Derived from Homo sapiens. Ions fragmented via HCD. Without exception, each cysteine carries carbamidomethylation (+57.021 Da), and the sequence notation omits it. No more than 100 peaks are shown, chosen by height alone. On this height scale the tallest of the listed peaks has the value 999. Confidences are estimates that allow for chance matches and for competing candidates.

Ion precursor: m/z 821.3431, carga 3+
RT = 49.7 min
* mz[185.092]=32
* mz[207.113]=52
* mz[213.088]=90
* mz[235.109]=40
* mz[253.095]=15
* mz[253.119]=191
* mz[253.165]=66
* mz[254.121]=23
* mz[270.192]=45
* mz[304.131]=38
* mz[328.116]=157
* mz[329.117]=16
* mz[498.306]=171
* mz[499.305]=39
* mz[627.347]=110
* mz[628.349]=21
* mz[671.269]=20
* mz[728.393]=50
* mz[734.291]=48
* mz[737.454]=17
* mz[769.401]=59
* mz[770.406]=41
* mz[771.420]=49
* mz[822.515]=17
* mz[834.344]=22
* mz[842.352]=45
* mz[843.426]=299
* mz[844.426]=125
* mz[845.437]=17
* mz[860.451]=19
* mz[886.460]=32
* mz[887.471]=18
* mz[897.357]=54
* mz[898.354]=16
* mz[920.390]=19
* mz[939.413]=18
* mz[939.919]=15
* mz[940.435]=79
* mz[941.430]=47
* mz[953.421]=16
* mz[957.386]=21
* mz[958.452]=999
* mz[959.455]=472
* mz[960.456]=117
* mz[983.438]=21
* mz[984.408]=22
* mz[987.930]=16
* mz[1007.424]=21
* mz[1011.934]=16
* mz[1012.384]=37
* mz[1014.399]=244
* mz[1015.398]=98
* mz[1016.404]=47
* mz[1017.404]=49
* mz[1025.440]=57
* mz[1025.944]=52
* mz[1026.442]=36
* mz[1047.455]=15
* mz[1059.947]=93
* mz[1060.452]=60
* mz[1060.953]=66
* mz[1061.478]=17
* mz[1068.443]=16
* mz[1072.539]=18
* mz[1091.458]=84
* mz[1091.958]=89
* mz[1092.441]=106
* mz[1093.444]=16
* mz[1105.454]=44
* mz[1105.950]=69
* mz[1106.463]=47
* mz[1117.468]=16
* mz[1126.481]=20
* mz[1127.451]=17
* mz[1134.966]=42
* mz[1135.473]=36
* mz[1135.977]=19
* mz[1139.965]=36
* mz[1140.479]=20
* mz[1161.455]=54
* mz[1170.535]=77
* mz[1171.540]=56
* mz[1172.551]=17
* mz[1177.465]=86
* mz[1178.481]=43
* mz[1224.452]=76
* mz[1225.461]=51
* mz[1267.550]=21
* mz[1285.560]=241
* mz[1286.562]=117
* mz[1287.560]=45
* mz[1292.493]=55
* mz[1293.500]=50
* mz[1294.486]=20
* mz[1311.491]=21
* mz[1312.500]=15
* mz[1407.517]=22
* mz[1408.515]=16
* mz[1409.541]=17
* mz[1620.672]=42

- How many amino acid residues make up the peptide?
  It has 21 residues.

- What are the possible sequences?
  IRLDETDDPDDYGDRESGCSF
Confidence: 99%
Close rivals: none in contention

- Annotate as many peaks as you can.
  185.092 -> internal-DP-CO, 213.088 -> internal-DP, 235.109 -> y2-H2O, 253.119 -> y2, 253.165 -> b2-NH3, 254.121 -> y2 iso1, 270.192 -> b2, 328.116 -> internal-DDP, 329.117 -> internal-DDP iso1, 498.306 -> b4, 499.305 -> b4 iso1, 627.347 -> b5, 628.349 -> b5 iso1, 728.393 -> b6, 842.352 -> y7, 843.426 -> b7, 844.426 -> b7 iso1, 845.437 -> b7 iso2, 940.435 -> b8-H2O, 941.430 -> b8-H2O iso1, 953.421 -> b16(2+), 957.386 -> y8, 958.452 -> b8, 959.455 -> b8 iso1, 960.456 -> b8 iso2, 987.930 -> b17-H2O(2+), 1014.399 -> y9, 1015.398 -> y9 iso1, 1016.404 -> y9 iso2, 1017.404 -> y9 iso3, 1025.440 -> b18(2+), 1025.944 -> b18(2+) iso1, 1026.442 -> b18(2+) iso2, 1105.454 -> b19(2+), 1105.950 -> b19(2+) iso1, 1139.965 -> b20-H2O(2+), 1170.535 -> b10, 1171.540 -> b10 iso1, 1172.551 -> b10 iso2, 1177.465 -> y10, 1267.550 -> b11-H2O, 1285.560 -> b11, 1286.562 -> b11 iso1, 1287.560 -> b11 iso2, 1292.493 -> y11, 1293.500 -> y11 iso1, 1407.517 -> y12, 1408.515 -> y12 iso1, 1620.672 -> b14